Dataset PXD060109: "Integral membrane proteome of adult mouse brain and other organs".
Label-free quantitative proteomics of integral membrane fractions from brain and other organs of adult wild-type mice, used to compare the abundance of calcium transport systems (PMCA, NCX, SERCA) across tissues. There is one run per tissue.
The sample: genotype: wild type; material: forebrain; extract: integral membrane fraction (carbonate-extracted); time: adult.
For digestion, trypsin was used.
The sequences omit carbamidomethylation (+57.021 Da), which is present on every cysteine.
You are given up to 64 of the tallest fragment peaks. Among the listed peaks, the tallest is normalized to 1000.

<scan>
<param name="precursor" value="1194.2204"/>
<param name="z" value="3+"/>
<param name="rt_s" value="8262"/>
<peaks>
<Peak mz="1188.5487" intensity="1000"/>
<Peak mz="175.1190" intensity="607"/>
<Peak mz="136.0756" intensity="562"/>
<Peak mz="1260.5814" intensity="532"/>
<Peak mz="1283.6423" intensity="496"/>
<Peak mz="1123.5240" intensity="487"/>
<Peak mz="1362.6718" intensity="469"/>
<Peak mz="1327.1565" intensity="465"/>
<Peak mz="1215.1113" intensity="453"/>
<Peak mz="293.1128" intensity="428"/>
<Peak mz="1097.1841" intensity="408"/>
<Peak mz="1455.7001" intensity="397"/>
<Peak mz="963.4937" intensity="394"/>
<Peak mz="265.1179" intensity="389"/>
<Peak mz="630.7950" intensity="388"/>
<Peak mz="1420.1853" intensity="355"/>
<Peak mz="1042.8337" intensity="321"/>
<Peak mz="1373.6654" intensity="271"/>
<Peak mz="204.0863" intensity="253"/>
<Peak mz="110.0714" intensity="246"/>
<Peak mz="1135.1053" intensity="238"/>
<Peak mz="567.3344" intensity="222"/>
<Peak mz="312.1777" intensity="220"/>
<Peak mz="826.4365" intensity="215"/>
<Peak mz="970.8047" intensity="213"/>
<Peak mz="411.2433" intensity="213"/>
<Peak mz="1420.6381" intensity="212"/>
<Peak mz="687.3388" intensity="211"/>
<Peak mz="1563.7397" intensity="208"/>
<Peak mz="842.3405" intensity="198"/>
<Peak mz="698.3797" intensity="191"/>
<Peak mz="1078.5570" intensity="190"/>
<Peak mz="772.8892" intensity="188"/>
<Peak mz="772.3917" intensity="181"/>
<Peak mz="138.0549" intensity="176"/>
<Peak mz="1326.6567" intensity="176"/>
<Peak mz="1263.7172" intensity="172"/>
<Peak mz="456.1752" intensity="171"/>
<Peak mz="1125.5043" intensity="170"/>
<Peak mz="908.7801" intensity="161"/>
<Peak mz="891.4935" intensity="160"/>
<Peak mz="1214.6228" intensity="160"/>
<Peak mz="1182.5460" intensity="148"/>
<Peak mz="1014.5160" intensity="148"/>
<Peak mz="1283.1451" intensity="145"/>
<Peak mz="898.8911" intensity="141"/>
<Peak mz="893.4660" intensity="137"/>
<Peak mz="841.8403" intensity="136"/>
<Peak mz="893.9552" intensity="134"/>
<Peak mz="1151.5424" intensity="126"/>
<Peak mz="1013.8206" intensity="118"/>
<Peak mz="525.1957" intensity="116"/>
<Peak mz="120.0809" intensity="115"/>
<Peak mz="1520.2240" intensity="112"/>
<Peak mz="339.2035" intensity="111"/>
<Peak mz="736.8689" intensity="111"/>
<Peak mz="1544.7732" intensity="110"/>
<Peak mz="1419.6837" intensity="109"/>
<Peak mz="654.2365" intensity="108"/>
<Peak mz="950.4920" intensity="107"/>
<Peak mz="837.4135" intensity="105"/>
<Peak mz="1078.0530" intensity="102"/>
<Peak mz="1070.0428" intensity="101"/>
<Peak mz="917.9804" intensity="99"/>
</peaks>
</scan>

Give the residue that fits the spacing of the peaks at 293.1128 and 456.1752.
The residue matching the gap of 163.0624 is tyrosine (Y), residue mass 163.0633.

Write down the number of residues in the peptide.
It contains 30 residues.

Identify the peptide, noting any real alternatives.
EYYSEADASHCIQQILEAVLHCHQMGVVHR, probability 0.99

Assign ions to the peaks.
110.0714 = imm(H), 136.0756 = imm(Y), 175.1190 = y1, 265.1179 = a2, 293.1128 = b2, 312.1777 = y2, 411.2433 = y3, 456.1752 = b3, 525.1957 = b4-H2O, 567.3344 = y5, 630.7950 = y10²⁺, 654.2365 = b5-H2O, 687.3388 = y11²⁺, 698.3797 = y6, 736.8689 = y12²⁺, 772.3917 = y13²⁺, 772.8892 = y13²⁺ 13C, 826.4365 = y7, 841.8403 = b14²⁺, 842.3405 = b14²⁺ 13C, 893.4660 = y15²⁺, 963.4937 = y8, 1078.0530 = y18²⁺, 1078.5570 = y18²⁺ 13C, 1123.5240 = y9, 1188.5487 = parent-NH3³⁺, 1214.6228 = y20²⁺, 1260.5814 = y10, 1283.1451 = y21²⁺, 1326.6567 = y22²⁺, 1327.1565 = y22²⁺ 13C, 1373.6654 = y11, 1419.6837 = y24²⁺, 1420.1853 = y24²⁺ 13C, 1455.7001 = y12-NH3

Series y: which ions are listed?
y1, y2, y3, y5, y6, y7, y8, y9, y10, y11, y12, y13, y15, y18, y20, y21, y22 and y24.